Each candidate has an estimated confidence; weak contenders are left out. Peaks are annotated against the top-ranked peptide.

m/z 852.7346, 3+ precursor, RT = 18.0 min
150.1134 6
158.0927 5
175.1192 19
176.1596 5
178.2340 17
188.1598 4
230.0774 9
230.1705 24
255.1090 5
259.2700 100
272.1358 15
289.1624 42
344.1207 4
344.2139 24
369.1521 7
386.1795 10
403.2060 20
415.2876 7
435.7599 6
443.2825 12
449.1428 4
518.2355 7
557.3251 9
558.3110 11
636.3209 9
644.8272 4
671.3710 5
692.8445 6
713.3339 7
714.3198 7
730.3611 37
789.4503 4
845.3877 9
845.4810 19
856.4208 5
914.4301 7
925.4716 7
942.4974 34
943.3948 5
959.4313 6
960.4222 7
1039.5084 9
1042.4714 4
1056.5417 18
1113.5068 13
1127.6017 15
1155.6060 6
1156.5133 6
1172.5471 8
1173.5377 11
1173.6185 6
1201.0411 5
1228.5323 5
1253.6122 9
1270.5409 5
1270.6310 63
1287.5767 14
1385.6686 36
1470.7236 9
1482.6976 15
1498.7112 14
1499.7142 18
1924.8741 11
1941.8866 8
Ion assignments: 158.0927 y1-17; 175.1192 y1; 230.0774 internal DN; 230.1705 tag ion; 272.1358 y2-17; 289.1624 y2; 344.1207 internal DNN; 344.2139 b1; 386.1795 y3-17; 403.2060 y3; 415.2876 a2; 443.2825 b2; 557.3251 b3; 671.3710 b4; 692.8445 b10(2+); 713.3339 y6-17; 730.3611 y6; 845.3877 y7; 856.4208 b13(2+); 925.4716 b6-17; 942.4974 b6; 959.4313 y8; 1039.5084 b7-17; 1056.5417 b7; 1155.6060 b8; 1172.5471 y10; 1253.6122 b9-17; 1270.6310 b9; 1470.7236 a11; 1498.7112 b11; 1499.7142 b11+i
Best hit: [TMT6plex]-NVNNRDNVDNNVNDNVNNNR
Confidence: high, 90%
Could also be: none found
Modified residues: a TMT 6/10/11-plex tag on the N-terminus | Chemical formula: C96[13C]4H163N38[15N]O40 | Organism: Bacillus subtilis

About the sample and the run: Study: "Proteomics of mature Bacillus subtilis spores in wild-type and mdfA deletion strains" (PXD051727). The sample under study is from Bacillus subtilis PY79. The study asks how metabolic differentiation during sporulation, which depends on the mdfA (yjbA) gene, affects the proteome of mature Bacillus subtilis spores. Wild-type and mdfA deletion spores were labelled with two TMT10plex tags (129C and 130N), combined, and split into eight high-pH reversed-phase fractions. Conditions of this sample: strain: PY79; material: mature spores; extract: high pH reversed-phase peptide fraction; fraction: 1. For digestion, trypsin was used. Data acquired on Orbitrap Fusion.